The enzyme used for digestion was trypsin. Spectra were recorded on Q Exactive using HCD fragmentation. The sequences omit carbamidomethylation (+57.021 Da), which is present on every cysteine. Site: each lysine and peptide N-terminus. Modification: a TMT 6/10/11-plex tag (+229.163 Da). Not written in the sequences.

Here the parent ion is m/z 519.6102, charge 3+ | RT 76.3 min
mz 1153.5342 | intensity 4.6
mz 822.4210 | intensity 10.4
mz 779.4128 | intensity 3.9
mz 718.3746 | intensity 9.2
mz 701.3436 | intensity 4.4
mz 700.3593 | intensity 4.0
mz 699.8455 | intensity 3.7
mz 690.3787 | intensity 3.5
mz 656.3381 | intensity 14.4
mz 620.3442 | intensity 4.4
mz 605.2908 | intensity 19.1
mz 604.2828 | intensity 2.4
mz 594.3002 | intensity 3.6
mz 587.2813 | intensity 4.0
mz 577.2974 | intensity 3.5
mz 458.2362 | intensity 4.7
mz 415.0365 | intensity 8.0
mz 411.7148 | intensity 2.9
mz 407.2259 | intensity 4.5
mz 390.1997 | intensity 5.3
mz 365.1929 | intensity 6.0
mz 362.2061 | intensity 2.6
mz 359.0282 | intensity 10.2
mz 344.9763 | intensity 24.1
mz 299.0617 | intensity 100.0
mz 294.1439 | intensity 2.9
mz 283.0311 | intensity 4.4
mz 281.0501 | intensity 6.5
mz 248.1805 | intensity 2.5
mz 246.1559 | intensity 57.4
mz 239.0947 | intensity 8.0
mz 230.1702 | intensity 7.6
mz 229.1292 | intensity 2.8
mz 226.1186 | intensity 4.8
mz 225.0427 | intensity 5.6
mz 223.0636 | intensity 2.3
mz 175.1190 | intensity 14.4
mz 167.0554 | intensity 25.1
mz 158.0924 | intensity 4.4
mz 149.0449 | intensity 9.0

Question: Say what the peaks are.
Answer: 158.09 y1-NH3; 175.12 y1; 229.13 y2-NH3; 230.17 whole tag; 246.16 y2; 362.21 a1; 390.20 b1; 411.71 y7-NH3²⁺; 458.24 y4; 577.30 a3; 587.28 b3-H2O; 594.30 internal PQRPN(+0.98); 605.29 b3; 656.34 b9²⁺; 690.38 a4; 700.36 b4-H2O; 701.34 b4-NH3; 718.37 b4; 822.42 y7-NH3

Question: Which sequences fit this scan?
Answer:
1. CQSLPQRPN(+0.98)AR (prob. 99%)

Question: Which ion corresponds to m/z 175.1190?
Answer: The peak at m/z 175.1190 is y1: the last residue (R), charge 1+.

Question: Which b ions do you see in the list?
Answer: b1, b3, b4 and b9.